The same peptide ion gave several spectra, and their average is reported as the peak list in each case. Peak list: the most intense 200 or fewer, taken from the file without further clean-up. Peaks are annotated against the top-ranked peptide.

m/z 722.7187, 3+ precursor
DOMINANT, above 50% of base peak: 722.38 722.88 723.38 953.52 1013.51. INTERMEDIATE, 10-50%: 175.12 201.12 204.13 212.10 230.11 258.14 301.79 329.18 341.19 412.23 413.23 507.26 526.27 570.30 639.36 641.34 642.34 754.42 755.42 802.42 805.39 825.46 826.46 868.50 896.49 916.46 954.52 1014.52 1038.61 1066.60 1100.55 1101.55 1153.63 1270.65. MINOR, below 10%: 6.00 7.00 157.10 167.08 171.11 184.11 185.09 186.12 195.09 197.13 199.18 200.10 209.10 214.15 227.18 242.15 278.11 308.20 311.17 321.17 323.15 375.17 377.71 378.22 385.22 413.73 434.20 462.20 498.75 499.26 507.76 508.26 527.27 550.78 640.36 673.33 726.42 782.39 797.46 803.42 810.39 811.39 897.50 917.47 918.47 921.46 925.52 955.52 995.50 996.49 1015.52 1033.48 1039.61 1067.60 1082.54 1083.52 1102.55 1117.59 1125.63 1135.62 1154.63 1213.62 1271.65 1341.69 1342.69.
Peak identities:
y2 +GK: 204.13
y3 +H: 341.19
y4 +A: 412.23
y5 +N: 526.27
y6 +I: 639.36
y7 +Y: 802.42
y8 +N: 916.46
y9 +P: 1013.51
y9²⁺: 507.26
y10 +S: 1100.55
y10²⁺: 550.78
y11 +I: 1213.62
y12 +G: 1270.65
y13 +A: 1341.69
b3 +RLD: 385.22
b4 +N: 499.26
b5 +A: 570.30
b6 +A: 641.34
b6²⁺: 321.17
b7 +L: 754.42
b7²⁺: 377.71
b8 +A: 825.46
b8²⁺: 413.23
b9 +A: 896.49
b10 +G: 953.52
b11 +I: 1066.60
b12 +S: 1153.63
y2-H2O: 186.12
y9-NH3: 996.49
y9-NH3²⁺: 498.75
y10-H2O: 1082.54
y10-NH3: 1083.52
b3-H2O²⁺: 184.11
b12-H2O: 1135.62
a7: 726.42
a8: 797.46
a9: 868.50
a10: 925.52
a11: 1038.61
a12: 1125.63
internal SP-CO: 157.10
internal SP-H2O: 167.08
internal GI: 171.11
internal SP: 185.09
internal HG: 195.09
internal AAG: 200.10
internal IS: 201.12
internal AH: 209.10
internal PN: 212.10
internal AGI: 242.15
internal GIS: 258.14
internal NY: 278.11
internal NAH: 323.15
internal AGIS: 329.18
internal PNY: 375.17
internal SPNY: 462.20
internal PNYINA: 673.33
b7²⁺+i: 378.22
b8²⁺+i: 413.73
y9²⁺+i: 507.76
y9²⁺+2i: 508.26
y5+i: 527.27
y6+i: 640.36
b6+i: 642.34
b7+i: 755.42
y7+i: 803.42
b8+i: 826.46
b9+i: 897.50
y8+i: 917.47
b10+i: 954.52
b10+2i: 955.52
y9+i: 1014.52
y9+2i: 1015.52
a11+i: 1039.61
b11+i: 1067.60
y10+i: 1101.55
y10+2i: 1102.55
b12+i: 1154.63
y12+i: 1271.65
y13+i: 1342.69
Interpretation: RLDNAALAAGISPNYINAHGK 99%
Share of listed intensity explained: 75%; From protein: 4-alpha-glucanotransferase (malQ, P15977); Taxon: Escherichia coli

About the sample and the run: The sample under study is from Escherichia coli. The spectra were recorded with HCD fragmentation.